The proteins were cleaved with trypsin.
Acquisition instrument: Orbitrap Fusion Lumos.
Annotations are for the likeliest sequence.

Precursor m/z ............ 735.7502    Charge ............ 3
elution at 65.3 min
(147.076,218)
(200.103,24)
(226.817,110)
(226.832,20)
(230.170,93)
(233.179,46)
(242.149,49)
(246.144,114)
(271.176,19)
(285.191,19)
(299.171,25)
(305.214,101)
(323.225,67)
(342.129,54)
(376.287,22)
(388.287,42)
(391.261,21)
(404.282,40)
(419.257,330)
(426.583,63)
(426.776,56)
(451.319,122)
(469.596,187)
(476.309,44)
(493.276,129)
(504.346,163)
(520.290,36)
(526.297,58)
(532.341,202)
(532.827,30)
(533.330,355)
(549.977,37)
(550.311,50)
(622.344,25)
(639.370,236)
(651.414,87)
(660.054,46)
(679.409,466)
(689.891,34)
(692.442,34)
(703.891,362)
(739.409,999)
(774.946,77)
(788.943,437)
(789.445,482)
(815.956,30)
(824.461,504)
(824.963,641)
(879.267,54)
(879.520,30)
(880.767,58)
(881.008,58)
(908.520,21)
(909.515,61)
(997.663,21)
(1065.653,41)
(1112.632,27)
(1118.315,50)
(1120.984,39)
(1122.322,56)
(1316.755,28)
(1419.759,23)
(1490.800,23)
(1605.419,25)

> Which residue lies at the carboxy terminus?
Glutamine, written Q.

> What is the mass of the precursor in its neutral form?
In daltons, 2204.229, from (m/z − 1.00728) × 3.

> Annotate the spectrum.
y1+ 147.076, GAA internal 200.103, AVA internal 242.149, y2+ 246.144, y3-H2O+ 299.171, tag ion 305.214, PDE internal 342.129, b2++ 426.776, b3++ 476.309, b4++ 533.330, b6++ 639.370, b7++ 703.891, b8++ 739.409, b9++ 788.943, b9++ isotope 789.445, b10-NH3++ 815.956, b10++ 824.461, b10++ isotope 824.963, b11++ 881.008, b12++ 909.515, b4+ 1065.653

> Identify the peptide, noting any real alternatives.
[TMTpro]-K[TMTpro]DVNPDEAVAIGAAVQ - 99%

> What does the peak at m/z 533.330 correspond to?
Identity of m/z 533.330: b4++ - the first 4 residues (KDVN), charge 2+.

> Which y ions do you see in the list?
y1 and y2.

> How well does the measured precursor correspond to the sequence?
The calculated m/z equals 735.7505; accordingly, the error equals -0.5 ppm.

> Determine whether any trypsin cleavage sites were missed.
1, C-terminal to K1.